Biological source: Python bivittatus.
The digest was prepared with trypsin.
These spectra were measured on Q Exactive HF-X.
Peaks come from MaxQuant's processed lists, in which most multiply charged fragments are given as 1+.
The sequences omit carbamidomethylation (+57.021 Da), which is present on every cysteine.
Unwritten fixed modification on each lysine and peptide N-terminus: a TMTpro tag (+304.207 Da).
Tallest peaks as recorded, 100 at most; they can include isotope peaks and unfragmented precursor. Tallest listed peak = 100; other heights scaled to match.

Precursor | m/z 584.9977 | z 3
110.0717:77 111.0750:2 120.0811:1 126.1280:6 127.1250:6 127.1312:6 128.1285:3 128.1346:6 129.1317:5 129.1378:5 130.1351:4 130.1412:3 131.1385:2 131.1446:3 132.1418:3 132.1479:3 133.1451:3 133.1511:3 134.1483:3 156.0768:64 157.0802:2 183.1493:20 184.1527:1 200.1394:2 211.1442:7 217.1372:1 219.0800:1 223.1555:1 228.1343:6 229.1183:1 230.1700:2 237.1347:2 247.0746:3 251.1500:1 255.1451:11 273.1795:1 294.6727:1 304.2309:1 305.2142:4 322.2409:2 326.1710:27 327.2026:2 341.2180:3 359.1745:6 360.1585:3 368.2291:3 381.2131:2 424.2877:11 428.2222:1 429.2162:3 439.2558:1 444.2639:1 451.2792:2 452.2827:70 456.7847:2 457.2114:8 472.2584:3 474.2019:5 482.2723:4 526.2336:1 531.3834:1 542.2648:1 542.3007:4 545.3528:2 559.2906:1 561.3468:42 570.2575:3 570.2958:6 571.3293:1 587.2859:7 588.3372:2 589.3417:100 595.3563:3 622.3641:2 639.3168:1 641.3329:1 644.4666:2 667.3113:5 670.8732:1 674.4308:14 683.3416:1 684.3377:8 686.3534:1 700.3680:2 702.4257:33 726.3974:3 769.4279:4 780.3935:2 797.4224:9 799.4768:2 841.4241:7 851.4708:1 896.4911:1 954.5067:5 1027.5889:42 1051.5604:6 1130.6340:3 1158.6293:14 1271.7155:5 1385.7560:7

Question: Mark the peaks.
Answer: 156.0768 = y_1 +H; 255.1451 = y_2 +V; 368.2291 = y_3 +L; 482.2723 = y_4 +N; 595.3563 = y_5 +L; 726.3974 = y_6 +M; 841.4241 = y_7 +D; 954.5067 = y_8 +L; 1051.5604 = y_9 +P; 452.2827 = b_1 +F; 589.3417 = b_2 +H; 702.4257 = b_3 +L; 799.4768 = b_4 +P; 456.7847 = b_5^2 +L; 1027.5889 = b_6 +D; 1158.6293 = b_7 +M; 1271.7155 = b_8 +L; 1385.7560 = b_9 +N; 237.1347 = y_2-H2O; 571.3293 = b_2-H2O; 424.2877 = a_1; 561.3468 = a_2; 674.4308 = a_3; 1130.6340 = a_7; 183.1493 = LP-CO internal; 200.1394 = LN-CO internal; 211.1442 = LP internal; 219.0800 = DM-CO internal; 223.1555 = HL-CO internal; 228.1343 = LN internal; 229.1183 = LD internal; 247.0746 = DM internal; 251.1500 = HL internal; 326.1710 = PLD internal; 327.2026 = NLV internal; 341.2180 = LNL internal; 359.1745 = MLN internal; 360.1585 = LDM internal; 439.2558 = LPLD internal; 457.2114 = PLDM internal; 472.2584 = MLNL internal; 474.2019 = DMLN internal; 570.2958 = PLDML internal; 684.3377 = PLDMLN internal; 110.0717 = H immonium; 120.0811 = F immonium; 305.2142 = intact tag; 126.1280 = reporter ion; 127.1250 = reporter ion; 127.1312 = reporter ion; 128.1285 = reporter ion; 128.1346 = reporter ion; 129.1317 = reporter ion; 129.1378 = reporter ion; 130.1351 = reporter ion; 130.1412 = reporter ion; 131.1385 = reporter ion; 131.1446 = reporter ion; 132.1418 = reporter ion; 132.1479 = reporter ion; 133.1451 = reporter ion; 133.1511 = reporter ion; 134.1483 = reporter ion; 111.0750 = H immonium iso1; 157.0802 = y_1 iso1; 184.1527 = LP-CO internal iso1

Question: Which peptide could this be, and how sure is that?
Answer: FHLPLDMLNLVH [almost certain]

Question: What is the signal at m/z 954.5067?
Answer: What appears at m/z 954.5067 is y_8, namely the last 8 residues (LDMLNLVH), charge 1+.

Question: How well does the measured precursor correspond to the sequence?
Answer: Expected m/z 584.9979; deviation -0.3 ppm.

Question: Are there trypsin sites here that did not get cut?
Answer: No missed sites.